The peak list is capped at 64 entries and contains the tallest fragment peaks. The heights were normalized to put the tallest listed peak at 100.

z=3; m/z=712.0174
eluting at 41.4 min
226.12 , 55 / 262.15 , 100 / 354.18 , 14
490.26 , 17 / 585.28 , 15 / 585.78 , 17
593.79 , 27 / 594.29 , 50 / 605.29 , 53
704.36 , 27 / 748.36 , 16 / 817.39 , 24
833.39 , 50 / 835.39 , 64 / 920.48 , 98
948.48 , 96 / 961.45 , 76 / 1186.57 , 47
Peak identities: 262.15 [y(2) +SR], 490.26 [y(4) +LD], 605.29 [y(5) +D], 704.36 [y(6) +V], 833.39 [y(7) +E], 961.45 [y(8) +Q], 1186.57 [y(10) +PQ], 593.79 [y(10)++], 748.36 [b(6)], 835.39 [b(7) +S], 948.48 [b(8) +L], 585.28 [y(10)-NH3++], 817.39 [b(7)-H2O], 920.48 [a(8)], 226.12 [int PQ], 354.18 [int PQQ], 585.78 [y(10)-NH3++ M+1]
Best candidate: YRDLAESLPQQEVDLDSR (very strong, 99%)
Mods: none; Formula: C90H144N26O34; Calculated monoisotopic mass: 2133.0338 Da; Precursor error: -1.6 ppm; Backbone bonds with an ion: 9 of 17; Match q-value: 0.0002; Neutral mass: 2133.030 Da; Residues whose order the peaks leave open: Y1-E6, P9-Q10, L15-D16, S17-R18

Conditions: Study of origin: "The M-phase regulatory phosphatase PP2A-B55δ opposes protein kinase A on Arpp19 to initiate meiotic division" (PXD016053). Biological source: Xenopus laevis. Digestion was done with trypsin. Instrument for these spectra: Q Exactive Plus.